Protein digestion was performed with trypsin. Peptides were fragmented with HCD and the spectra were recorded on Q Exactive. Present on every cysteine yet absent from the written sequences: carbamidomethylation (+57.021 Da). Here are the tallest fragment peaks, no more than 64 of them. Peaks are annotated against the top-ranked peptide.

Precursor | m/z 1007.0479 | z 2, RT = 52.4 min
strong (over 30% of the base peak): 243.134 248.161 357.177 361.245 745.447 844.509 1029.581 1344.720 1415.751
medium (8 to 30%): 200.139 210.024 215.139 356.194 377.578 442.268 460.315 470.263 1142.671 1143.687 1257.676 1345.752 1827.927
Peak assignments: 248.161 -> y2 +TK | 361.245 -> y3 +I | 460.315 -> y4 +V | 745.447 -> y7 +GEV | 844.509 -> y8 +V | 1029.581 -> y10 +GQ | 1142.671 -> y11 +L | 1344.720 -> y13 +SD | 1415.751 -> y14 +A | 243.134 -> b2 +LE | 357.177 -> b3 +N | 470.263 -> b4 +L | 215.139 -> a2 | 442.268 -> a4 | 356.194 -> internal NLQ
Proposed peptides:
1) LENLQASDLGQVGEVVITK, almost certain
Modified residues: none | Formula: C87H149N23O31 | Error: +1.1 ppm | Bonds covered: 12 of 18 | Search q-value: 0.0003 | Precursor neutral mass: 2012.081 Da | Residues whose order the peaks leave open: L1-E2, S7-D8, G10-Q11, G13-V15, T18-K19